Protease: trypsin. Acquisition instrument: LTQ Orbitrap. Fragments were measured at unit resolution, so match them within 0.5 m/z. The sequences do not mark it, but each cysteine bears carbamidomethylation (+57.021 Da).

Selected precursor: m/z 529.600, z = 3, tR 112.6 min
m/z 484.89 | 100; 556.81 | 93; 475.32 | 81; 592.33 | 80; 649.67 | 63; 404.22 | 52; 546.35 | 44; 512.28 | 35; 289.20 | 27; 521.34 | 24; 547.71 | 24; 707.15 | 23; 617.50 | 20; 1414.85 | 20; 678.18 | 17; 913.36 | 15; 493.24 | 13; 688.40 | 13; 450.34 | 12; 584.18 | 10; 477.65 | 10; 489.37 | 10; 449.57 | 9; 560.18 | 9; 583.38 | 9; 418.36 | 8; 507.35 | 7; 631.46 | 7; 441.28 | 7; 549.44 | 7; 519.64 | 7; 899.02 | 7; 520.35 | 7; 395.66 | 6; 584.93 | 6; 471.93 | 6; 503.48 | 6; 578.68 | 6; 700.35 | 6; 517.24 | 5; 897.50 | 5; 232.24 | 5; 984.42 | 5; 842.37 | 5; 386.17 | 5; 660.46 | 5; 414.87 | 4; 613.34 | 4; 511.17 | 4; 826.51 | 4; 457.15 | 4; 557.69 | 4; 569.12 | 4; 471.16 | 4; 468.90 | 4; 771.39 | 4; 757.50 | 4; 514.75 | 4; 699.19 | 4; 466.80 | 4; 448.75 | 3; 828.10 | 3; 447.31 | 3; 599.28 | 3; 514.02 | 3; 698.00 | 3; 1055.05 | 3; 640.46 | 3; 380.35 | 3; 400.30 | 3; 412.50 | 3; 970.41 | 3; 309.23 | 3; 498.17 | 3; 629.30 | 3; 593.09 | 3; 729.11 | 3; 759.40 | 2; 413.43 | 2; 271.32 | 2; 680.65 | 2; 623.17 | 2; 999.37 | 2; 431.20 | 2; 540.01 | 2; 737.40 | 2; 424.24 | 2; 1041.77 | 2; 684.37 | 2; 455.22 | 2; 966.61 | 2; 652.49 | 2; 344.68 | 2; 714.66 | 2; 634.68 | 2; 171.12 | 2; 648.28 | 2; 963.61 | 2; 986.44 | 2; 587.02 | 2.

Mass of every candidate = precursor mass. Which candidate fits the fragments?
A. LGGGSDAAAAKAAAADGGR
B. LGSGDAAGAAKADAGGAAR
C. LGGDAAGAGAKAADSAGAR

Option: A; peptide: LGGGSDAAAAKAAAADGGR. For the b and y ions, the match counts are 25 for A, 15 for B and 9 for C.

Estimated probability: 99%
Peak assignments: y(2) at 232.24; y(3) at 289.20; y(4) at 404.22; y(5) at 475.32; y(6) at 546.35; y(7) at 617.50; y(7)++ at 309.23; y(8) at 688.40; y(18)++ at 737.40; b(2) at 171.12; b(8) at 629.30; b(9) at 700.35; b(10) at 771.39; b(11)++ at 450.34; b(13)++ at 521.34; b(14)++ at 556.81; b(15)++ at 592.33; b(16)++ at 649.67; b(17)++ at 678.18; b(18)++ at 707.15; b(13)-H2O++ at 512.28; b(14)-H2O++ at 547.71; b(15)-H2O++ at 583.38